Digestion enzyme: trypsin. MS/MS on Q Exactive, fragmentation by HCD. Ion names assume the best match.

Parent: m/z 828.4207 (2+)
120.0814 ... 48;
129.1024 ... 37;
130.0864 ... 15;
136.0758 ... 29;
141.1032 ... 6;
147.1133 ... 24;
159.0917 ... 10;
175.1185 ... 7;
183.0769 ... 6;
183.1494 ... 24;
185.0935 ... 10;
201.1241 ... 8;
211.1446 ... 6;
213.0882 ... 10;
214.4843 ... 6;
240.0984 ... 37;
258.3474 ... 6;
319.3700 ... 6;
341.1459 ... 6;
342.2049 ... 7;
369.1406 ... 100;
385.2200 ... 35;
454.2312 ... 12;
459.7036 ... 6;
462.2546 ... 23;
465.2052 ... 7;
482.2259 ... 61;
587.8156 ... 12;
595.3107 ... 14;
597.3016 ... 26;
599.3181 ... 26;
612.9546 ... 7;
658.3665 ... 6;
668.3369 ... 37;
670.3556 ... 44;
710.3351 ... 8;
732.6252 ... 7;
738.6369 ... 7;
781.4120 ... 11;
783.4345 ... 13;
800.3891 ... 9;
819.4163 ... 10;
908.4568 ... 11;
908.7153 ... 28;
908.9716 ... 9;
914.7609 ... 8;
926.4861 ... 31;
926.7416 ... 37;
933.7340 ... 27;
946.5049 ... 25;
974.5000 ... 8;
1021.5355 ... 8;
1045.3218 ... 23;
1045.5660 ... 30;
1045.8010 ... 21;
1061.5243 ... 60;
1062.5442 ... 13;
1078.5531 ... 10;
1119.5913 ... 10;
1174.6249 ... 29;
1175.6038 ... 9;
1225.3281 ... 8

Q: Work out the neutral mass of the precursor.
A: 1654.827 Da, which is the difference m/z − 1.00728 multiplied by 2.

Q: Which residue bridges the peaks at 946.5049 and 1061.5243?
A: Delta = 115.0194; match: aspartate (D) (residue mass 115.0269).

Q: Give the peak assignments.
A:
y(1)	147.1133
y(4)	462.2546
y(5)	599.3181
y(6)	670.3556
y(7)	783.4345
y(8)	946.5049
y(9)	1061.5243
y(10)	1174.6249
y(10)^2	587.8156
b(2)	240.0984
b(3)	369.1406
b(4)	482.2259
b(5)	595.3107
b(6)	710.3351
y(1)-H2O	129.1024
y(1)-NH3	130.0864
b(4)-NH3	465.2052
a(3)	341.1459
a(4)	454.2312
precursor-H2O^2	819.4163
int. LLD	342.2049
imm Y	136.0758

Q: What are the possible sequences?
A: (pyro)-QQELLDYIAHSVEK
Chance of being right: 0.99
Alternatives: -

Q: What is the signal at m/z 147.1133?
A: The ion y(1) accounts for m/z 147.1133: the last residue (K), charge 1+.